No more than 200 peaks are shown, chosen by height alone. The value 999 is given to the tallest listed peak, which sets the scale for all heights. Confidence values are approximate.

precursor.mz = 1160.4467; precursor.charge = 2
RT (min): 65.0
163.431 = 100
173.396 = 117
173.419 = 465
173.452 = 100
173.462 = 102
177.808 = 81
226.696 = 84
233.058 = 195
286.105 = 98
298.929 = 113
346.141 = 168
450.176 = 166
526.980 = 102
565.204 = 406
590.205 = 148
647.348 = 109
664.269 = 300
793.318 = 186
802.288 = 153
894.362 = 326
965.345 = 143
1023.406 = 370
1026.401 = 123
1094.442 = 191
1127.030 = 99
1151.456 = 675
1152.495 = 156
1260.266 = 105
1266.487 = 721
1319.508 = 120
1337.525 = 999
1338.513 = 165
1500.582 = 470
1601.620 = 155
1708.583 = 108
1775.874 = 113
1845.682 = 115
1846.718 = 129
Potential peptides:
#1 C[+58.0055]ALEDETYADGAETEVDC[+58.0055]NR	confident, 99%
Formula: C91H138N24O43S2 | Explained intensity: 71% | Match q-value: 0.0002 | Protein match: Follistatin-related protein 1 (FSTL1, Q12841) | Location: 233-252 | Protein's organism: Homo sapiens | Residues whose order the peaks leave open: C1-A2, C18-R20
Identified fragments:
y3	450.176
y4	565.204
y5	664.269
y6	793.318
y7	894.362
y8	1023.406
y9	1094.442
y10	1151.456
y11	1266.487
y12	1337.525
y13	1500.582
y14	1601.620
y16	1845.682
b2	233.058
b3	346.141
b5	590.205
y12-H2O	1319.508
b7-H2O	802.288
b8-H2O	965.345

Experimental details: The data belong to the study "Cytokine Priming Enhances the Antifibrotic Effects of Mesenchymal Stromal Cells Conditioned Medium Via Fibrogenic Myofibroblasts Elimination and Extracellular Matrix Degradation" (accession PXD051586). Source species: Homo sapiens. Sample details: strain: adipose-derived mesenchymal stromal cells; material: conditioned medium; treatment: none (resting); extract: proteins retained on 3 kDa filter. The enzyme used for digestion was trypsin. Instrument for these spectra: Orbitrap Fusion.